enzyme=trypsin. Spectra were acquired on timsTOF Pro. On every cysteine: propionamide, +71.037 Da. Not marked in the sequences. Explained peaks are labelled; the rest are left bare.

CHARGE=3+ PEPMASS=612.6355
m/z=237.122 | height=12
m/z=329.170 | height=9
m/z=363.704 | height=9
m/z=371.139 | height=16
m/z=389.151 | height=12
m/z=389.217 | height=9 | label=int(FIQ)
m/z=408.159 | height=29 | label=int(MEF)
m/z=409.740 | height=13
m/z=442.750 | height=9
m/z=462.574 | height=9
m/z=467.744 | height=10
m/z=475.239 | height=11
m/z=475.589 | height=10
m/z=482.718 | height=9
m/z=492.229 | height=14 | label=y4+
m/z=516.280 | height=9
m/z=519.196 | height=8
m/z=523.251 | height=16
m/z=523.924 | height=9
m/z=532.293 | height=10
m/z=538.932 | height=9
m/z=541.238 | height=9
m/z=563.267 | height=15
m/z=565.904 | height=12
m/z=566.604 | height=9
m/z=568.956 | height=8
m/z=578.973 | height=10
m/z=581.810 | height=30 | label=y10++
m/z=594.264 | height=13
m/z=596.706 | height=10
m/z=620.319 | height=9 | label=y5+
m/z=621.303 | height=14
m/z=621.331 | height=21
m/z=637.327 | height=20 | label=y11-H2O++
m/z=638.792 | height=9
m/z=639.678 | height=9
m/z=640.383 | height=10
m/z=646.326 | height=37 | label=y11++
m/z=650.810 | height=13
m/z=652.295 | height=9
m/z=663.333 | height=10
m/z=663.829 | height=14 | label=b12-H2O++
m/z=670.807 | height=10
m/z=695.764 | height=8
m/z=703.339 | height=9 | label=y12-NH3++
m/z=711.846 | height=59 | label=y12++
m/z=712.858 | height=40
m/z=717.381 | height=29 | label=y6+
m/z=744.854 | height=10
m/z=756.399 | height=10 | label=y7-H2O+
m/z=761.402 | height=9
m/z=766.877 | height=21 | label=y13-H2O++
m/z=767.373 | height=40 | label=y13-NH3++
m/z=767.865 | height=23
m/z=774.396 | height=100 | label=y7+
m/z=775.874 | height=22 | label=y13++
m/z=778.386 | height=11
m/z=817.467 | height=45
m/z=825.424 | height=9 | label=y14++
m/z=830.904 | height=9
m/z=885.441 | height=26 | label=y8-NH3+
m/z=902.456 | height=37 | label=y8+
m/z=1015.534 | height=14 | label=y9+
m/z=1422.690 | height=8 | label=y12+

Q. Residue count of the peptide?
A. Number of residues: 16.

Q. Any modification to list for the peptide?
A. No modification to report.

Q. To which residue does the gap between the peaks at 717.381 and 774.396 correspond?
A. The spacing comes out at 57.015. That corresponds to glycine (G), residue mass 57.021.

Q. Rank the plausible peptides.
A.
#1 ADVQMEFIQGPKEESK: 0.99

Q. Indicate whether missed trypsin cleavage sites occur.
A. Cleavage did not occur after K12; the total is 1.